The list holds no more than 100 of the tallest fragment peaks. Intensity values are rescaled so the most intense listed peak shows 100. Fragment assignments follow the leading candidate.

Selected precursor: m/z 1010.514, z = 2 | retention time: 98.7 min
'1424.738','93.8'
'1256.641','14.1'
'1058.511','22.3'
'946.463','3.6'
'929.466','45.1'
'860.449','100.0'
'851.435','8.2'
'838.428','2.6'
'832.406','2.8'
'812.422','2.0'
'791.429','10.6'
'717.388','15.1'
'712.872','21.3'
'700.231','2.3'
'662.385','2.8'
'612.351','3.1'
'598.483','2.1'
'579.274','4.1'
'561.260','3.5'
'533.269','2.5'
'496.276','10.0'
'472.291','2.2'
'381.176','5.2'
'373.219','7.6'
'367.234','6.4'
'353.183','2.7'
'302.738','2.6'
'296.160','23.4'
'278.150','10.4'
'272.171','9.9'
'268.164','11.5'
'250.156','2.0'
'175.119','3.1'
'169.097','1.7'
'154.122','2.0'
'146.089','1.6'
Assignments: y(16)(2+) (860.449), y(13) (1424.738), y(9) (929.466), internal PPT (296.160), y(10) (1058.511), y(13)(2+) (712.872), y(7) (717.388), y(11) (1256.641), internal PPT-H2O (278.150), internal PAK[Butyryl]E (496.276), y(2) (272.171), y(16)-H2O(2+) (851.435), y(3) (373.219), internal PAK[Butyryl] (367.234), b(4)-NH3 (381.176), b(6)-NH3 (579.274), y(6)-H2O (612.351), y(1) (175.119), internal PPTPAK[Butyryl] (662.385), y(4) (472.291), internal AP (169.097)
Candidates:
#1 QTAPPTPAK[Butyryl]EPDSGTVTPR 0.90
Modifications: butyrylation on K9
Calculated monoisotopic mass: 2019.0273 Da
Bonds covered: 10 of 18
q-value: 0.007
Source protein: CCR4-NOT transcription complex subunit 3 (CHLRE_04g227350v5, A0A2K3DUR5)
Observed mass: 2019.013 Da

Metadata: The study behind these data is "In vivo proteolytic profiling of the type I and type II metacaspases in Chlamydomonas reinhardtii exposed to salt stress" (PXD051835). The sample material stems from Chlamydomonas reinhardtii. Enzyme: trypsin. What were the spectra measured on? Q Exactive HF.